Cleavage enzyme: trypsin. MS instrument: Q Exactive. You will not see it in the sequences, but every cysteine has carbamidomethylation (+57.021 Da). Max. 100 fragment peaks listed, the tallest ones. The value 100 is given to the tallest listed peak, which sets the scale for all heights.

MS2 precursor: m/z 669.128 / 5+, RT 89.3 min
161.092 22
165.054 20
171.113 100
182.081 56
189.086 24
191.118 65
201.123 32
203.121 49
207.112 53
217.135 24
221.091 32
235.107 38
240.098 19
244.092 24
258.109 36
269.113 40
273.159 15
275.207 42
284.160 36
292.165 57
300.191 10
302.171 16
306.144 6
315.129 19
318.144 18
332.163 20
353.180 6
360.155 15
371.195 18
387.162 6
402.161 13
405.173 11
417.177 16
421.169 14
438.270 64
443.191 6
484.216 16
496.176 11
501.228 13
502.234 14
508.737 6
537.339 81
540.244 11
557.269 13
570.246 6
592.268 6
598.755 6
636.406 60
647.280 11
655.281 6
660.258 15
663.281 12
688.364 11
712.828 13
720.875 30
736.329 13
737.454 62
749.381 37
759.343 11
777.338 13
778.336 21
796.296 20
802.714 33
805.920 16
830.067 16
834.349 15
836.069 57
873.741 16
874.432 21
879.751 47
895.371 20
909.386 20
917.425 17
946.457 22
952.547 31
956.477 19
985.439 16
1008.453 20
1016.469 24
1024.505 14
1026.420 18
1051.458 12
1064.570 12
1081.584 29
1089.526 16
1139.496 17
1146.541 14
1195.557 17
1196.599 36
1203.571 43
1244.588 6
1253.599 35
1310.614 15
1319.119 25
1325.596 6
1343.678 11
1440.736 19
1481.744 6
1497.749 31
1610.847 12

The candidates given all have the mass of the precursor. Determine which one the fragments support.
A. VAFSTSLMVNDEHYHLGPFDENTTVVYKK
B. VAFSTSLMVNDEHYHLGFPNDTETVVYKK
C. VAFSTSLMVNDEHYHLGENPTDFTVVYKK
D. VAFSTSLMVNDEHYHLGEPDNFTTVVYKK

The answer is VAFSTSLMVNDEHYHLGPFDENTTVVYKK, option A.

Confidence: high
Labelled peaks:
171.113: b2
275.207: y2
284.160: internal-TSL-18
300.191: internal-TVV
302.171: internal-TSL
306.144: internal-AFS
332.163: internal-SLM
360.155: internal-PFD
417.177: internal-GPFD
438.270: y3
496.176: internal-NDEH
537.339: y4
636.406: y5
688.364: b7-18
720.875: y12^2
737.454: y6
749.381: y13^2
802.714: y20^3
805.920: y14^2
952.547: y8
1024.505: y17^2
1064.570: y9-17
1081.584: y9
1146.541: y19^2
1195.557: b21^2
1196.599: y10
1203.571: y20^2
1244.588: y21-17^2
1343.678: y11
1440.736: y12
1497.749: y13
1610.847: y14